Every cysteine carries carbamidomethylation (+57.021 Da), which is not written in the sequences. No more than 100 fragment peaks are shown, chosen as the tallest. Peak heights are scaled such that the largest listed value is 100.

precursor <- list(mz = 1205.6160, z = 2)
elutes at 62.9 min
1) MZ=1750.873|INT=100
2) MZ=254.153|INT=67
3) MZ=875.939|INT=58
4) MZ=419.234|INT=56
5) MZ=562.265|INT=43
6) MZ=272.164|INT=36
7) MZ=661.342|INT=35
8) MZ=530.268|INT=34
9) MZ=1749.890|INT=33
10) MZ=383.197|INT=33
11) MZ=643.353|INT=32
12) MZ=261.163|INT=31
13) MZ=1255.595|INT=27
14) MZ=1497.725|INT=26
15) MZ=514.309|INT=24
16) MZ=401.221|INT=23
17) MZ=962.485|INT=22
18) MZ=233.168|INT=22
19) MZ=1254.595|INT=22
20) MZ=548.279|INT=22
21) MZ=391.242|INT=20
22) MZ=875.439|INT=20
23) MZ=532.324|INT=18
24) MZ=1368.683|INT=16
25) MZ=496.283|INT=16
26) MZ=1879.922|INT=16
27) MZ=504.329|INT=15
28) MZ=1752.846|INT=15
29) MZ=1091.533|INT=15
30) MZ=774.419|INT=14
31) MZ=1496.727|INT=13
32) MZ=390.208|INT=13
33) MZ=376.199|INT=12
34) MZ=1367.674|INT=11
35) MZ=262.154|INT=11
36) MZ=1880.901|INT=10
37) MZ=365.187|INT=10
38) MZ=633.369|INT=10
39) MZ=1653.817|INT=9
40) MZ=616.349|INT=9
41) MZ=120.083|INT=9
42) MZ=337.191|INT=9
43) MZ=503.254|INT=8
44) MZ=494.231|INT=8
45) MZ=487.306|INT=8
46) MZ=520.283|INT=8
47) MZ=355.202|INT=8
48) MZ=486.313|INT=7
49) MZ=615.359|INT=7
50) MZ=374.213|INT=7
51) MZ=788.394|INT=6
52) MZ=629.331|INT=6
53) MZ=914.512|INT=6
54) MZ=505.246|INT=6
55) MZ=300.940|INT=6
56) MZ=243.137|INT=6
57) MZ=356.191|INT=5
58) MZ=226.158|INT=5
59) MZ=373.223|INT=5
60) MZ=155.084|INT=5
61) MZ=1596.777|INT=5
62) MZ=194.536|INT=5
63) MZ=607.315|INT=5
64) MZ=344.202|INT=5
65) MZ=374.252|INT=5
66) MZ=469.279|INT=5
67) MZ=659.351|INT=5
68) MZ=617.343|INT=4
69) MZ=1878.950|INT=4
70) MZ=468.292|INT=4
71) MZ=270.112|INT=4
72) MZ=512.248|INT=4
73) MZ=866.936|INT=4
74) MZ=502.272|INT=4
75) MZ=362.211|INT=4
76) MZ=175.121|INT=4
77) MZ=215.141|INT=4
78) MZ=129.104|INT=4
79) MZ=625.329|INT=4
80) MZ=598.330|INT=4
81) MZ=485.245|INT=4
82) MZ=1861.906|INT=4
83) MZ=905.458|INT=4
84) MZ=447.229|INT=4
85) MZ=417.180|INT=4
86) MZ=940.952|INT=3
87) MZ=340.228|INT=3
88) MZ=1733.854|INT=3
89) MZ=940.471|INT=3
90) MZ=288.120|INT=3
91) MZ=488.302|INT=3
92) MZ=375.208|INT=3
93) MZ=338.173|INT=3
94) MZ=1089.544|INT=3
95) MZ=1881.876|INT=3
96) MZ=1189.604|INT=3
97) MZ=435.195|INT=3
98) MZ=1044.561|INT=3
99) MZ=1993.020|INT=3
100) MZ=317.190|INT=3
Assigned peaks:
* 175.121 = y1 +R
* 262.154 = y2 +S
* 376.199 = y3 +N
* 505.246 = y4 +E
* 562.265 = y5 +G
* 661.342 = y6 +V
* 774.419 = y7 +I
* 905.458 = y8 +M
* 962.485 = y9 +G
* 1091.533 = y10 +E
* 1254.595 = y11 +Y
* 1367.674 = y12 +I
* 1496.727 = y13 +E
* 875.439 = y16²⁺ +PGV
* 272.164 = b3 +GTI
* 419.234 = b4 +F
* 532.324 = b5 +I
* 914.512 = b9
* 1749.890 = b16
* 1861.906 = y17-NH3
* 254.153 = b3-H2O
* 401.221 = b4-H2O
* 514.309 = b5-H2O
* 643.353 = b6-H2O
* 391.242 = a4
* 344.202 = internal MIV
* 362.211 = internal TIF
* 374.252 = internal IFI
* 383.197 = internal EPGV
* 390.208 = internal FIE
* 496.283 = internal PGVEI
* 659.351 = internal PGVEIY
* 120.083 = Imm-F
* 1255.595 = y11 isotope
* 1368.683 = y12 isotope
Ranking: {"GTIFIEPGVEIYEGMIVGENSR": "99%"}
Modified residues: none | Elemental formula: C107H168N26O35S | Calculated monoisotopic mass: 2409.1886 Da | Matched intensity: 52% | Bond coverage: 17 of 21 | Protein's organism: Carnobacterium maltaromaticum | Observed mass: 2409.217 Da | Stretches of unproven order: G1-I3, P7-V9

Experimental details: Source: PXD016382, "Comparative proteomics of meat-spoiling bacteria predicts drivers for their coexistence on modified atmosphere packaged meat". The sample: material: bacterial cells; medium: meat simulation medium; time: exponential growth phase. Peptides were generated by digestion with trypsin. Precursors were fragmented using HCD; instrument: Q Exactive HF-X.